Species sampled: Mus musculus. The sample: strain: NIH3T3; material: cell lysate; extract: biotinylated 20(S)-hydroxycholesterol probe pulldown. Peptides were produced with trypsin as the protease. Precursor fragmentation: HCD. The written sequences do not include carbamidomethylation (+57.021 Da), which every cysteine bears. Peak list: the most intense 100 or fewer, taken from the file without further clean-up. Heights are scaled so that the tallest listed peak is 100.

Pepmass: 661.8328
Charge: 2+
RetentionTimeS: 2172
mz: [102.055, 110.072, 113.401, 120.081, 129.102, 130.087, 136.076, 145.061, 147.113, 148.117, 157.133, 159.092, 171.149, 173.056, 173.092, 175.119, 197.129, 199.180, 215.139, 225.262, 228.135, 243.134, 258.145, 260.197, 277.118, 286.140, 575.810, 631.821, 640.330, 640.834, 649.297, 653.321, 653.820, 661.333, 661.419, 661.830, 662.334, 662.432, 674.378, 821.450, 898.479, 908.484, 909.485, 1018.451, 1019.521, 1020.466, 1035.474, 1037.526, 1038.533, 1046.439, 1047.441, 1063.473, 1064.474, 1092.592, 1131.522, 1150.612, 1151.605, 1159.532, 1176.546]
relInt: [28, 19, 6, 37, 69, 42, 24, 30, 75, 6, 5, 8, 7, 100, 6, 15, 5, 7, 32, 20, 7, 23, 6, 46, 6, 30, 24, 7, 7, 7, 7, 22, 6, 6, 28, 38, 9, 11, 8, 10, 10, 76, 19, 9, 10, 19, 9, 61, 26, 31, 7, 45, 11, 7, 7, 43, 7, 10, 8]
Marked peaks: imm. E at 102.055, imm. F at 120.081, y1-H2O+ at 129.102, y1-NH3+ at 130.087, a1+ at 145.061, y1+ at 147.113, y1+ iso1 at 148.117, b1+ at 173.056, internal-LE-CO at 215.139, internal-LE at 243.134, a2+ at 258.145, y2+ at 260.197, b2+ at 286.140, y9++ at 575.810, parent-NH3++ at 653.321, parent-NH3++ iso1 at 653.820, parent++ at 661.830, parent++ iso1 at 662.334, y5+ at 674.378, y6+ at 821.450, y7+ at 908.484, y7+ iso1 at 909.485, y8-H2O+ at 1019.521, a8+ at 1035.474, y8+ at 1037.526, y8+ iso1 at 1038.533, b8-NH3+ at 1046.439, b8-NH3+ iso1 at 1047.441, b8+ at 1063.473, b8+ iso1 at 1064.474, y9+ at 1150.612, y9+ iso1 at 1151.605, b9-NH3+ at 1159.532, b9+ at 1176.546
Matches:
1) [Carbamyl]-ELESFREELK (confidence 0.90)
Modifications: carbamylation on the N-terminus | Precursor mass error: -0.3 ppm | Share of listed intensity explained: 80% | Cleavages seen: 7 of 9 | Protein's organism: Mus musculus | Measured neutral mass: 1321.651 Da | Residues whose order the peaks leave open: R6-E8